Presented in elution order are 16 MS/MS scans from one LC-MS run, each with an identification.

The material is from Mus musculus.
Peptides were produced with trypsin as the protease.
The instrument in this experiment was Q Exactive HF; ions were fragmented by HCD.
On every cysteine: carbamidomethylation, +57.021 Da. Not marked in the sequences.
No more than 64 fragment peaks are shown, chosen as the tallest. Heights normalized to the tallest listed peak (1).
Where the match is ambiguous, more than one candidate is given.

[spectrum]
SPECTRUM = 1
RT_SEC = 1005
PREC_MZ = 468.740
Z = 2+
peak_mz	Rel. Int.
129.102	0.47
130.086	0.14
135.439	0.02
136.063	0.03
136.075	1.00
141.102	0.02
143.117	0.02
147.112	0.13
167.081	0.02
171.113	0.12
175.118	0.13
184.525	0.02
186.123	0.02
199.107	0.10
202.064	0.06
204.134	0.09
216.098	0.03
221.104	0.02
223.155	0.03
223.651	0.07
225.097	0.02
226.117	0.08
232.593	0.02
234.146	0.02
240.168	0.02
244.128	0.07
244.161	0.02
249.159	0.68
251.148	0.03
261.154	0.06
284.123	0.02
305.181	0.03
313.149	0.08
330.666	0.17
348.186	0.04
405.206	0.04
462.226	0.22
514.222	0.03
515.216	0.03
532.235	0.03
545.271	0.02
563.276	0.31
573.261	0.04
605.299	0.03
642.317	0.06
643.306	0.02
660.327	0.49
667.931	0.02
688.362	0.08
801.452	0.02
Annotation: 147.11 -> y1 +K; 261.15 -> y2 +N; 348.19 -> y3 +S; 405.21 -> y4 +G; 462.23 -> y5 +G; 563.28 -> y6 +T; 660.33 -> y7 +P; 330.67 -> y7^2+; 129.10 -> y1-H2O; 130.09 -> y1-NH3; 244.13 -> y2-NH3; 642.32 -> y7-H2O; 643.31 -> y7-NH3; 249.16 -> a2; 171.11 -> PT-CO internal; 199.11 -> PT internal; 216.10 -> TGG internal; 313.15 -> PTGG internal; 514.22 -> PTGGSN internal; 136.08 -> Imm-Y
Top hit: YIPTGGSNK (99%)

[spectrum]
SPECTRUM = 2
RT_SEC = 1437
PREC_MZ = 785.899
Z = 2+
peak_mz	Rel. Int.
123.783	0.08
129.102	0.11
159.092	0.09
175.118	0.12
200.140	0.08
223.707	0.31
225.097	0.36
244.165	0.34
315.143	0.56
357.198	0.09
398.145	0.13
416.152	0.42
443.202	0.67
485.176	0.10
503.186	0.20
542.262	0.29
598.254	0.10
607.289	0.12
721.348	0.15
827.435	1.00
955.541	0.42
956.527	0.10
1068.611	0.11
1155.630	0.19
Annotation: 175.12 -> y1 +R; 827.44 -> y8; 955.54 -> y9 +K; 1068.61 -> y10 +L; 1155.63 -> y11 +S; 416.15 -> b3 +DYH; 503.19 -> b4 +S; 398.15 -> b3-H2O; 485.18 -> b4-H2O; 598.25 -> b5-H2O; 542.26 -> b10-NH3^2+; 225.10 -> HS internal
Top hit: DYHSLKPSATAPQR (90%)

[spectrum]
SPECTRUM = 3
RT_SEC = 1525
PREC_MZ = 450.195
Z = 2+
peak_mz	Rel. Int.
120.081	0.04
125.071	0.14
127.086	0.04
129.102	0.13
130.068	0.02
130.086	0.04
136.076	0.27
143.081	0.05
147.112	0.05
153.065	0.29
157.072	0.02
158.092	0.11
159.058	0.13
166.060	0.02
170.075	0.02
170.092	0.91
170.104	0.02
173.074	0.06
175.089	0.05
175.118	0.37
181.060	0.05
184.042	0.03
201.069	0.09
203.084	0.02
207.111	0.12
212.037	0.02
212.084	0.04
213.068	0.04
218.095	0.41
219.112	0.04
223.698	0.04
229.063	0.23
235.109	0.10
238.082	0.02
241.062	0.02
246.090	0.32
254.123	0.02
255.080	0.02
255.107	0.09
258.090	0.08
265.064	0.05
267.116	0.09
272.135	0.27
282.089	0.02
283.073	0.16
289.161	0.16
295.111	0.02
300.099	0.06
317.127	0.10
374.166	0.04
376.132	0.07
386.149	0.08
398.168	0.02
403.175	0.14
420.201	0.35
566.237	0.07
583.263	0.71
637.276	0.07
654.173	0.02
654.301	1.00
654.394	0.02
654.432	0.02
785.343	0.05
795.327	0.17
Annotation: 175.12 -> y1 +R; 289.16 -> y2 +N; 420.20 -> y3 +M; 583.26 -> y4 +Y; 654.30 -> y5 +A; 785.34 -> y6 +M; 246.09 -> b2 +NM; 317.13 -> b3 +A; 158.09 -> y1-NH3; 272.14 -> y2-NH3; 403.18 -> y3-NH3; 566.24 -> y4-NH3; 637.28 -> y5-NH3; 229.06 -> b2-NH3; 300.10 -> b3-NH3; 218.10 -> a2; 175.09 -> MA-CO internal; 203.08 -> MA internal; 207.11 -> AY-CO internal; 235.11 -> AY internal; 267.12 -> YM-CO internal; 295.11 -> YM internal; 136.08 -> Imm-Y
Top hit: NMAYMNR (99%)

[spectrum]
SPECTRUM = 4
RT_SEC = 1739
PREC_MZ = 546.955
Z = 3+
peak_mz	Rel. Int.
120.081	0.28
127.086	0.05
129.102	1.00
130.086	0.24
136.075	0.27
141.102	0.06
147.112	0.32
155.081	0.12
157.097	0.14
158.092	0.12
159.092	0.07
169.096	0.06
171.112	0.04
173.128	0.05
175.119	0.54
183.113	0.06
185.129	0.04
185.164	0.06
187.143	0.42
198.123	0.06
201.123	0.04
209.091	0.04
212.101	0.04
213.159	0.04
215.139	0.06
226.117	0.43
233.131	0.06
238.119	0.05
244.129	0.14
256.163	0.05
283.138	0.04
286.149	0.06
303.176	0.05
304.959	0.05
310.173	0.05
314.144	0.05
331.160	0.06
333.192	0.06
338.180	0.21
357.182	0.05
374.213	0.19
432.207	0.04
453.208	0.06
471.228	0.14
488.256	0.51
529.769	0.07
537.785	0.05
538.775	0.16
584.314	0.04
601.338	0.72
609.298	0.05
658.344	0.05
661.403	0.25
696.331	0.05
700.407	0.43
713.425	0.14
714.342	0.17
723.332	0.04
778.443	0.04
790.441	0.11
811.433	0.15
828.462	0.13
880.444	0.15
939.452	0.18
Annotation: 175.12 -> y1 +R; 303.18 -> y2 +Q; 374.21 -> y3 +A; 488.26 -> y4 +N; 601.34 -> y5 +L; 700.41 -> y6 +V; 828.46 -> y7 +Q; 244.13 -> b2 +DK; 331.16 -> b3 +S; 714.34 -> b8; 939.45 -> b10 +PQ; 158.09 -> y1-NH3; 286.15 -> y2-NH3; 357.18 -> y3-NH3; 471.23 -> y4-NH3; 584.31 -> y5-NH3; 811.43 -> y7-NH3; 226.12 -> b2-H2O; 696.33 -> b8-H2O; 127.09 -> GP-CO internal; 141.10 -> PA-CO internal; 155.08 -> GP internal; 169.10 -> PA internal; 185.16 -> VL-CO internal; 212.10 -> GGP internal; 213.16 -> VL internal; 283.14 -> GPQ internal; 314.14 -> NAQ internal
Top hit: DKSPATGGPQVLNAQR (98%)

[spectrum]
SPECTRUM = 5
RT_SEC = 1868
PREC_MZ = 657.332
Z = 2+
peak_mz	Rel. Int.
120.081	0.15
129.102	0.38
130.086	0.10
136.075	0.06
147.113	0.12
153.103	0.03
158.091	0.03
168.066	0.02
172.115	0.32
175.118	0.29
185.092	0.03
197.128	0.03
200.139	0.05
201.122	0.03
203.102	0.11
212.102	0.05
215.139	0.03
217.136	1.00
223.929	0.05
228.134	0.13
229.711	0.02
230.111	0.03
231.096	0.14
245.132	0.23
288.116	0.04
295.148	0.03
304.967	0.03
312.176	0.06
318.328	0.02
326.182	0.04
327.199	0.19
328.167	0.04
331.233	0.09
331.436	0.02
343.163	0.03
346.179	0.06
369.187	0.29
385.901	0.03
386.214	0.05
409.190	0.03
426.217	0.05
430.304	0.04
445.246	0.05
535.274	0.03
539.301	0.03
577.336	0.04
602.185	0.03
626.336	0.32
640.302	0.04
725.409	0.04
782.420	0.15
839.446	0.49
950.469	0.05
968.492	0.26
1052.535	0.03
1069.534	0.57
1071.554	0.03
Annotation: 175.12 -> y1 +R; 312.18 -> y2 +H; 426.22 -> y3 +N; 539.30 -> y4 +I; 626.34 -> y5 +S; 725.41 -> y6 +V; 782.42 -> y7 +G; 839.45 -> y8 +G; 968.49 -> y9 +E; 1069.53 -> y10 +T; 535.27 -> y10^2+; 245.13 -> b2 +MI; 346.18 -> b3 +T; 158.09 -> y1-NH3; 295.15 -> y2-NH3; 409.19 -> y3-NH3; 950.47 -> y9-H2O; 328.17 -> b3-H2O; 217.14 -> a2; 197.13 -> IT-H2O internal; 200.14 -> IN-CO internal; 201.12 -> SI internal; 203.10 -> TE-CO internal; 215.14 -> IT internal; 228.13 -> IN internal; 231.10 -> TE internal; 288.12 -> TEG internal; 343.16 -> EGGV internal
Top hit: MITEGGVSINHR (99%)

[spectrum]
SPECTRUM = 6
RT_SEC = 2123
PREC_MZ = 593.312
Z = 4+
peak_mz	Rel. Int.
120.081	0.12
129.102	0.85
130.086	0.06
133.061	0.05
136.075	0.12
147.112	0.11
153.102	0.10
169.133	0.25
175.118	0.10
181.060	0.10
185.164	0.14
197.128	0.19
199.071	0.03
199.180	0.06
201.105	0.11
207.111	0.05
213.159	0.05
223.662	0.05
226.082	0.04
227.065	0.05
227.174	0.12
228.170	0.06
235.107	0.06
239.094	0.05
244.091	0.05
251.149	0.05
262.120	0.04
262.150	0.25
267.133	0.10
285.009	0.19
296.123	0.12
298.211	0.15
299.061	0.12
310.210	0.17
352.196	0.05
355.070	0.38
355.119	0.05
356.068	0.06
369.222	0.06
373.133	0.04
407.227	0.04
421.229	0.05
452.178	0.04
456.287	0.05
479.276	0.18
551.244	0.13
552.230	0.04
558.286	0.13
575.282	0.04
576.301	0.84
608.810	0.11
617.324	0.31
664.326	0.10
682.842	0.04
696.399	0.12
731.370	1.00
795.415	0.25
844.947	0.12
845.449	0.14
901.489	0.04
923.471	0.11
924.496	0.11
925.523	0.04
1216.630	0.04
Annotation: 175.12 -> y1 +R; 369.22 -> y3 +PP; 923.47 -> y8; 617.32 -> y11^2+ +PGR; 682.84 -> y12^2+ +M; 731.37 -> y13^2+ +P; 795.42 -> y14^2+ +K; 844.95 -> y15^2+ +V; 901.49 -> y16^2+ +I; 244.09 -> b2 +QD; 373.13 -> b3 +E; 352.20 -> y3-NH3; 608.81 -> y11-NH3^2+; 226.08 -> b2-H2O; 227.07 -> b2-NH3; 355.12 -> b3-H2O; 452.18 -> b4-H2O; 551.24 -> b5-H2O; 552.23 -> b5-NH3; 664.33 -> b6-H2O; 1216.63 -> b11-H2O; 310.21 -> PVI internal; 845.45 -> y15^2+ isotope
Top hit: QDEPVIVKPMPGRPNTQNPPR (99%)

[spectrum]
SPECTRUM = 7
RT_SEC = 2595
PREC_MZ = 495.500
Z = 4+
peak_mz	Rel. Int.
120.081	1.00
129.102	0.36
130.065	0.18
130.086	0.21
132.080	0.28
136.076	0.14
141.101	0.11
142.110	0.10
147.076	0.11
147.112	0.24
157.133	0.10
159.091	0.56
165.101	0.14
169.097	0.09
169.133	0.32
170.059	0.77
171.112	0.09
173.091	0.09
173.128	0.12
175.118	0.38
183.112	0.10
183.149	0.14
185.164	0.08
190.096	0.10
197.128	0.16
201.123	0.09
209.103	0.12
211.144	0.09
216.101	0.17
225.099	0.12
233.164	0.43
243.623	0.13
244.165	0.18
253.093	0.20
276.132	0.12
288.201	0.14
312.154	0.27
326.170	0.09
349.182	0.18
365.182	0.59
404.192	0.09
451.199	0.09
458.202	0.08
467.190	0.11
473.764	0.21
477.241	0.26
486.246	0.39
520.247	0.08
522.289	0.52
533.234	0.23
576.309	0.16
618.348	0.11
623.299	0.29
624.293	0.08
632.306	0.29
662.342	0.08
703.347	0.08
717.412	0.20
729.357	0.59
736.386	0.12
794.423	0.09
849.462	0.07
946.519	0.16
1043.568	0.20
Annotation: 175.12 -> y1 +R; 349.18 -> y3 +SS; 486.25 -> y4 +H; 243.62 -> y4^2+; 623.30 -> y5 +H; 312.15 -> y5^2+; 736.39 -> y6 +L; 849.46 -> y7 +L; 946.52 -> y8 +P; 473.76 -> y8^2+; 1043.57 -> y9 +P; 522.29 -> y9^2+; 520.25 -> PVDHA internal; 159.09 -> Imm-W
Top hit: WETPVDHAPPLLHHSSR (99%)

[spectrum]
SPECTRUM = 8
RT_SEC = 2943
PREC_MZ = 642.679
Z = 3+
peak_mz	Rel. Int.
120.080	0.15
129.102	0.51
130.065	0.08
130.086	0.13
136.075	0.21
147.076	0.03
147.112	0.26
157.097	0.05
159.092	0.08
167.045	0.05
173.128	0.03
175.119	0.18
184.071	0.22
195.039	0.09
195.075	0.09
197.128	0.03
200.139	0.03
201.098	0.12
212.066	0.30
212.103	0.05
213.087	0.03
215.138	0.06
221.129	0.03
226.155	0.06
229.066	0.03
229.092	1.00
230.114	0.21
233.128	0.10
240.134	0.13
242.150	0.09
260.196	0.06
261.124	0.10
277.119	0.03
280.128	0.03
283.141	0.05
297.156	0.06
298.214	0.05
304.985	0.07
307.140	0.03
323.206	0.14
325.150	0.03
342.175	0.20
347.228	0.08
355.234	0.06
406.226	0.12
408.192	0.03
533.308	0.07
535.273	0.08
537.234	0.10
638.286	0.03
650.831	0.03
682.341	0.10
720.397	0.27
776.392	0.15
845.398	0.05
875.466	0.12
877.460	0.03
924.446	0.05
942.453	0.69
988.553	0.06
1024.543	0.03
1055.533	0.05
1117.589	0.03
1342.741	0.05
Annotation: 147.11 -> y1 +K; 260.20 -> y2 +L; 347.23 -> y3 +S; 533.31 -> y4 +W; 776.39 -> y6 +NE; 875.47 -> y7 +V; 988.55 -> y8 +L; 1117.59 -> y9 +E; 1342.74 -> y11 +PK; 720.40 -> y12^2+ +P; 230.11 -> b2 +TQ; 129.10 -> y1-H2O; 130.09 -> y1-NH3; 212.10 -> b2-H2O; 213.09 -> b2-NH3; 323.21 -> KPP internal; 159.09 -> Imm-W
Top hit: TQEKPPKELVNEWSLK (99%)
Another precursor seems to contribute: NNIPYFETSAK [z=2] - 229.09 -> b2; 342.18 -> b3; 535.27 -> y5; 682.34 -> y6; 845.40 -> y7; 942.45 -> y8; 1055.53 -> y9

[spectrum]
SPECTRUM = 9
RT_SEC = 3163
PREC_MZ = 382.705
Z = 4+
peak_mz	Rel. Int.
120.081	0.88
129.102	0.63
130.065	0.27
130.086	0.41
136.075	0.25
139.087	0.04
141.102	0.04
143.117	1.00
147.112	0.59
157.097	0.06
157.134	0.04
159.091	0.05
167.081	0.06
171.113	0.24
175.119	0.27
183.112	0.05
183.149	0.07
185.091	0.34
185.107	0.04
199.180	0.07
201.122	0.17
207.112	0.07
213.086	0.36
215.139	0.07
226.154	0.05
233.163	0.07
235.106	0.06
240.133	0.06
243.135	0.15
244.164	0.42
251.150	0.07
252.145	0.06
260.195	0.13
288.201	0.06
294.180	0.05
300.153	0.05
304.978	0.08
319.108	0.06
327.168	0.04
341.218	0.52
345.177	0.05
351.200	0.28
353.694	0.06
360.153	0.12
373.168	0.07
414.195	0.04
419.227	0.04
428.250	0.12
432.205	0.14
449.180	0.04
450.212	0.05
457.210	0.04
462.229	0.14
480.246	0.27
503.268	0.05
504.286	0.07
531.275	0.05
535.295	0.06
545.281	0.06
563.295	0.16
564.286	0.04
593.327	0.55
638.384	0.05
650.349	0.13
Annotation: 147.11 -> y1 +K; 244.16 -> y2 +P; 341.22 -> y3 +P; 171.11 -> y3^2+; 428.25 -> y4 +S; 638.38 -> y6 +PL; 345.18 -> b3 +SKE; 432.21 -> b4 +S; 531.28 -> b5 +V; 129.10 -> y1-H2O; 130.09 -> y1-NH3; 226.15 -> y2-H2O; 327.17 -> b3-H2O; 414.20 -> b4-H2O; 360.15 -> PDF internal; 457.21 -> PDFP internal; 120.08 -> Imm-F
Top hit: SKESVPDFPLSPPK (99%)

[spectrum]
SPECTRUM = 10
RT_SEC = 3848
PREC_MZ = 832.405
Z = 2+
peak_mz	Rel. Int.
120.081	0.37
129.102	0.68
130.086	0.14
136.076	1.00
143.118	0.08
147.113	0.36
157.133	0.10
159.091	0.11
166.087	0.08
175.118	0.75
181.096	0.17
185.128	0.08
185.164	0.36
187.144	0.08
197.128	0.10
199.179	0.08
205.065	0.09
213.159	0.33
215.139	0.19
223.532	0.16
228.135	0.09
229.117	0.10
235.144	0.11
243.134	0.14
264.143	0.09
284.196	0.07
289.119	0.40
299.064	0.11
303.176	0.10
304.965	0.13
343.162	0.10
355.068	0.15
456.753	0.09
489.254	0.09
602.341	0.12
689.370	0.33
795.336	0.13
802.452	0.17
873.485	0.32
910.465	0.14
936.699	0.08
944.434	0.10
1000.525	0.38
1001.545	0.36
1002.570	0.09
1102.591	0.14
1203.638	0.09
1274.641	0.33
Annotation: 175.12 -> y1 +R; 303.18 -> y2 +Q; 489.25 -> y3 +W; 602.34 -> y4 +L; 689.37 -> y5 +S; 802.45 -> y6 +L; 873.49 -> y7 +A; 1001.55 -> y8 +Q; 1102.59 -> y9 +T; 1274.64 -> y11 +GD; 243.13 -> b2 +LE; 215.14 -> a2; 159.09 -> Imm-W
Top hit: LEM[Oxidation]GDTQALSLWQR (99%)

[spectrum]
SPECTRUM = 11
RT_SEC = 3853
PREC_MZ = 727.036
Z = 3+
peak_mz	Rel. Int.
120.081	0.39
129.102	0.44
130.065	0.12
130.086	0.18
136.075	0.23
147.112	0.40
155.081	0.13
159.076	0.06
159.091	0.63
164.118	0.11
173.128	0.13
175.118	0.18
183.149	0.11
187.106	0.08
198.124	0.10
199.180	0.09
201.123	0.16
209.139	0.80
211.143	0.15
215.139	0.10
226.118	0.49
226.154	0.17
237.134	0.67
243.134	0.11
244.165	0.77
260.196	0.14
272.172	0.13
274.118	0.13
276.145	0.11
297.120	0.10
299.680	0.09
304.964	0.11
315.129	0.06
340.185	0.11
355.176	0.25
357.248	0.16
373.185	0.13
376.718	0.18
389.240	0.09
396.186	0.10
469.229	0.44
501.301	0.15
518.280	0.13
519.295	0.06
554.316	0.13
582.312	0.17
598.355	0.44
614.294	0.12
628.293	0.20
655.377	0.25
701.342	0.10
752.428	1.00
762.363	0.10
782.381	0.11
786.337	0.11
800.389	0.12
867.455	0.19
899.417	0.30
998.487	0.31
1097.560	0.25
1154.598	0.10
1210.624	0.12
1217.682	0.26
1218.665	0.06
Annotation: 147.11 -> y1 +K; 501.30 -> y5; 598.36 -> y6 +P; 299.68 -> y6^2+; 655.38 -> y7 +G; 752.43 -> y8 +P; 376.72 -> y8^2+; 867.46 -> y9 +D; 1154.60 -> y12 +STV; 187.11 -> b2 +VS; 373.19 -> b3 +W; 800.39 -> b7; 129.10 -> y1-H2O; 130.09 -> y1-NH3; 355.18 -> b3-H2O; 782.38 -> b7-H2O; 297.12 -> EGQ-H2O internal; 315.13 -> EGQ internal; 519.30 -> PGPPGL internal; 628.29 -> PQSTVD internal; 159.09 -> Imm-W
Top hit: VSWLEGQPQSTVDPGPPGLSK (98%)

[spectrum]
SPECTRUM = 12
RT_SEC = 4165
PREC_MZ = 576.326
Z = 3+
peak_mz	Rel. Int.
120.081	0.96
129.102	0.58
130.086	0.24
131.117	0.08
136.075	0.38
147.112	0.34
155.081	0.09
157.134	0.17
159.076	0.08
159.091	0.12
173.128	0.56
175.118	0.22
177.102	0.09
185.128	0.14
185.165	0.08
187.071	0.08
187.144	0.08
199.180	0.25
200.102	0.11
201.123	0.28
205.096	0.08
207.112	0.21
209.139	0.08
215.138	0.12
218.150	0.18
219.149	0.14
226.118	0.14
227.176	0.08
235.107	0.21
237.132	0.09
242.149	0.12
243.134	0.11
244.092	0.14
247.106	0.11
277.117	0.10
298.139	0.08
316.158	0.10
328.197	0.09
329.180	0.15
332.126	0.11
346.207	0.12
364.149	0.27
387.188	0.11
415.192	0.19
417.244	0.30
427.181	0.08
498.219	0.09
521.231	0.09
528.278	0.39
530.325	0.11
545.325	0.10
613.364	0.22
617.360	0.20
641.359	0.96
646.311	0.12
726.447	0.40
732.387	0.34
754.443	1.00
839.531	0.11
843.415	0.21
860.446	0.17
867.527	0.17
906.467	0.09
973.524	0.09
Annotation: 147.11 -> y1 +K; 218.15 -> y2 +A; 346.21 -> y3 +Q; 417.24 -> y4 +A; 530.33 -> y5 +L; 617.36 -> y6 +S; 732.39 -> y7 +D; 860.45 -> y8 +Q; 973.52 -> y9 +L; 415.19 -> b3 +REE; 528.28 -> b4 +L; 641.36 -> b5 +L; 754.44 -> b6 +L; 867.53 -> b7 +L; 129.10 -> y1-H2O; 130.09 -> y1-NH3; 201.12 -> y2-NH3; 328.20 -> y3-H2O; 329.18 -> y3-NH3; 843.42 -> y8-NH3; 613.36 -> a5; 726.45 -> a6; 839.53 -> a7; 157.13 -> LA-CO internal; 185.13 -> LA internal; 199.18 -> LL-CO internal; 200.10 -> AQ internal; 215.14 -> EL-CO internal; 227.18 -> LL internal; 242.15 -> LQ internal; 243.13 -> EL internal; 244.09 -> QD internal; 387.19 -> DSLA internal
Top hit: REELLLLQDSLAQAK (99%)

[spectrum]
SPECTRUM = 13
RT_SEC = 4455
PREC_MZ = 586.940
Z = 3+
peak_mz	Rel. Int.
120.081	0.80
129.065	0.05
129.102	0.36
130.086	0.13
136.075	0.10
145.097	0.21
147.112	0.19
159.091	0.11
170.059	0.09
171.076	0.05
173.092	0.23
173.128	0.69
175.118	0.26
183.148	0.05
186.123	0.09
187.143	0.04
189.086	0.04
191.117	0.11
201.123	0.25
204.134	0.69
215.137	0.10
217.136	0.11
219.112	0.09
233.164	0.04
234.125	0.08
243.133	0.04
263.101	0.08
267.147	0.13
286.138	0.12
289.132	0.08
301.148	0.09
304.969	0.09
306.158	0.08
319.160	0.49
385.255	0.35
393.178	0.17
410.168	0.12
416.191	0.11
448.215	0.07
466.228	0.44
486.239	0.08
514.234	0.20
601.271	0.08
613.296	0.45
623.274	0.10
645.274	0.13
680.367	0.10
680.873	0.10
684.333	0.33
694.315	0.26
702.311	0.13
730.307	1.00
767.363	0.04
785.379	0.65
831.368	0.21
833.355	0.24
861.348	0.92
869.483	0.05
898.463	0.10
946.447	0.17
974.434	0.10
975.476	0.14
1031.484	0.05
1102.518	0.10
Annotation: 147.11 -> y1 +K; 204.13 -> y2 +G; 319.16 -> y3 +D; 466.23 -> y4 +F; 613.30 -> y5 +F; 684.33 -> y6 +A; 785.38 -> y7 +T; 898.46 -> y8 +I; 601.27 -> b6; 730.31 -> b7 +E; 861.35 -> b8 +M; 974.43 -> b9 +I; 129.10 -> y1-H2O; 130.09 -> y1-NH3; 186.12 -> y2-H2O; 301.15 -> y3-H2O; 448.22 -> y4-H2O; 767.36 -> y7-H2O; 189.09 -> a2; 702.31 -> a7; 833.36 -> a8; 145.10 -> TA-CO internal; 173.09 -> TA internal; 187.14 -> IT-CO internal; 191.12 -> AF-CO internal; 215.14 -> IT internal; 219.11 -> AF internal; 263.10 -> FD internal; 410.17 -> FFD internal; 120.08 -> Imm-F
Top hit: TDNRGGEMITAFFDGK (99%)

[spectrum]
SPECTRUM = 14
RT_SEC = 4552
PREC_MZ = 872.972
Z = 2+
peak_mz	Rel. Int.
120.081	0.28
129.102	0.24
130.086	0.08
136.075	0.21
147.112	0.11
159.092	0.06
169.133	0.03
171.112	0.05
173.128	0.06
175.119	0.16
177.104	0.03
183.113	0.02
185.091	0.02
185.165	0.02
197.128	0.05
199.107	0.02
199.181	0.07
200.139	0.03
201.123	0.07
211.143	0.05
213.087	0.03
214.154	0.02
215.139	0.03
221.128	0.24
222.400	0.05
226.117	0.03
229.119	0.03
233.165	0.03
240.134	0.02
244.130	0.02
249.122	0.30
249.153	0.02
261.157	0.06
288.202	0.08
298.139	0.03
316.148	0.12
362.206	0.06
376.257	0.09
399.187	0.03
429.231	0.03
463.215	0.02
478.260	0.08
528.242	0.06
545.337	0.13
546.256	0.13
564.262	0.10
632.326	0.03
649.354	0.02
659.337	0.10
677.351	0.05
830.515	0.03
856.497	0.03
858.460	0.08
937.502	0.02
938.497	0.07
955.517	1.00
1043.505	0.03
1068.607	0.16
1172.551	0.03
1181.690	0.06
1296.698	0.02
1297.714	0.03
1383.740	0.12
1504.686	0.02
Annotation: 175.12 -> y1 +R; 288.20 -> y2 +L; 545.34 -> y4 +KE; 858.46 -> y7 +PTD; 955.52 -> y8 +P; 478.26 -> y8^2+; 1068.61 -> y9 +L; 1181.69 -> y10 +L; 1296.70 -> y11 +D; 1383.74 -> y12 +S; 249.12 -> b2 +TF; 362.21 -> b3 +I; 564.26 -> b5 +SD; 677.35 -> b6 +L; 937.50 -> y8-H2O; 938.50 -> y8-NH3; 546.26 -> b5-H2O; 659.34 -> b6-H2O; 221.13 -> a2; 649.35 -> a6; 171.11 -> PT-CO internal; 173.13 -> IS-CO internal; 183.11 -> IS-H2O internal; 199.11 -> PT internal; 201.12 -> IS internal; 211.14 -> LP internal; 229.12 -> DL internal; 233.17 -> FI-CO internal; 244.13 -> DK internal; 261.16 -> FI internal; 298.14 -> ISD-H2O internal; 316.15 -> ISD internal; 429.23 -> ISDL internal; 463.22 -> FISD internal; 120.08 -> Imm-F
Top hit: TFISDLLPPTDKELR (99%)

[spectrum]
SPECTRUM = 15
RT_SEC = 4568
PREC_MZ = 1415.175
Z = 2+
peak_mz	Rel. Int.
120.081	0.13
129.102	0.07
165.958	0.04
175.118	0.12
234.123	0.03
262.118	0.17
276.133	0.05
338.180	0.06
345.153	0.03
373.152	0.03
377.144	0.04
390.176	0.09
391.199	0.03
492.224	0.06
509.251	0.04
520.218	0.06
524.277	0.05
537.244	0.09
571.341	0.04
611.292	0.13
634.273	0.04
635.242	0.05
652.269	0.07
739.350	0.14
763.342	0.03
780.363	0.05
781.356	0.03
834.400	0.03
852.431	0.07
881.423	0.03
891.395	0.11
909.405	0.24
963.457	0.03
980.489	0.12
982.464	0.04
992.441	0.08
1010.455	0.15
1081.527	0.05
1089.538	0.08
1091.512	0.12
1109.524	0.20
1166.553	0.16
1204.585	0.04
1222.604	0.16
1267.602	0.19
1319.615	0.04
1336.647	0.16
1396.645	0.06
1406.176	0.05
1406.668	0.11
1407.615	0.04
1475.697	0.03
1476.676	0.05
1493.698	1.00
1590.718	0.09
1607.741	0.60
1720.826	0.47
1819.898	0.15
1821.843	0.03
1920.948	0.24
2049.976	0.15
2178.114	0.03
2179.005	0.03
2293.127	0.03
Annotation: 175.12 -> y1 +R; 338.18 -> y2 +Y; 611.29 -> y4 +SW; 739.35 -> y5 +Q; 852.43 -> y6 +I; 980.49 -> y7 +Q; 1166.55 -> y9 +GE; 1267.60 -> y10 +T; 1396.65 -> y11 +E; 1493.70 -> y12 +P; 1607.74 -> y13 +N; 1819.90 -> y15 +VI; 1920.95 -> y16 +T; 2049.98 -> y17 +E; 1089.54 -> y18^2+ +K; 276.13 -> b3 +GAF; 390.18 -> b4 +N; 537.24 -> b5 +F; 652.27 -> b6 +D; 780.36 -> b7 +K; 909.41 -> b8 +E; 1010.46 -> b9 +T; 1109.52 -> b10 +V; 1222.60 -> b11 +I; 1336.65 -> b12 +N; 1720.83 -> b16; 963.46 -> y7-NH3; 1475.70 -> y12-H2O; 1476.68 -> y12-NH3; 1590.72 -> y13-NH3; 373.15 -> b4-NH3; 520.22 -> b5-NH3; 635.24 -> b6-NH3; 763.34 -> b7-NH3; 891.40 -> b8-H2O; 992.44 -> b9-H2O; 1091.51 -> b10-H2O; 1204.59 -> b11-H2O; 1319.62 -> b12-NH3; 509.25 -> a5; 982.46 -> a9; 1081.53 -> a10; 1406.18 -> p-H2O^2+; 1406.67 -> p-NH3^2+; 234.12 -> FN-CO internal; 262.12 -> FN internal; 377.14 -> NFD internal; 391.20 -> FDK internal; 120.08 -> Imm-F
Top hit: GAFNFDKETVINPETGEQIQSWYR (99%)

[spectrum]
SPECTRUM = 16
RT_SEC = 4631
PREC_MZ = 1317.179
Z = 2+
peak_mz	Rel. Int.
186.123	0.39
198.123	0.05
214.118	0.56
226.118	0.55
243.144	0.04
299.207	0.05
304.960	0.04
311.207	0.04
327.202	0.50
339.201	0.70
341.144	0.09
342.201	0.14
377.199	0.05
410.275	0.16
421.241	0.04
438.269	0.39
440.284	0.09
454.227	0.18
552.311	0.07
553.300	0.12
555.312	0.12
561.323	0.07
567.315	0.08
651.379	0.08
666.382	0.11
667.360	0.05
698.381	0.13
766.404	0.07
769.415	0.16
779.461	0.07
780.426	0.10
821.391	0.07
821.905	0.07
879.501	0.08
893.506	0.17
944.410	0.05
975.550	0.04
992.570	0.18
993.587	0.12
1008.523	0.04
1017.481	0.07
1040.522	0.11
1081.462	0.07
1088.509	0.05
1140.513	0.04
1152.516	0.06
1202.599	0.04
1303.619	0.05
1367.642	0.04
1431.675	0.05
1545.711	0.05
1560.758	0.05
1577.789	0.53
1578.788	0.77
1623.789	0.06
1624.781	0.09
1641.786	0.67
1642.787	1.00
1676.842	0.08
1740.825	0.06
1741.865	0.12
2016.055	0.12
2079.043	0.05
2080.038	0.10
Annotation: 377.20 -> y3 +TEK; 561.32 -> y5 +AL; 698.38 -> y6 +H; 769.42 -> y7 +A; 1641.79 -> y17; 821.39 -> y17^2+; 2079.04 -> y21; 214.12 -> b2 +NV; 327.20 -> b3 +L; 440.28 -> b4 +L; 555.31 -> b5 +D; 780.43 -> b7 +PQ; 893.51 -> b8 +L; 992.57 -> b9 +V; 1577.79 -> y17-CH4SO; 1623.79 -> y17-H2O; 975.55 -> b9-NH3; 1676.84 -> b17-H2O; 186.12 -> a2; 299.21 -> a3; 339.20 -> PQL internal; 341.14 -> DPQ internal; 342.20 -> LLD internal; 438.27 -> PQLV internal; 454.23 -> LDPQ internal; 1578.79 -> y17-CH4SO isotope; 1624.78 -> y17-H2O isotope; 1642.79 -> y17 isotope; 2080.04 -> y21 isotope
Top hit: NVLLDPQLVPGGGASEM[Oxidation]AVAHALTEK (90%)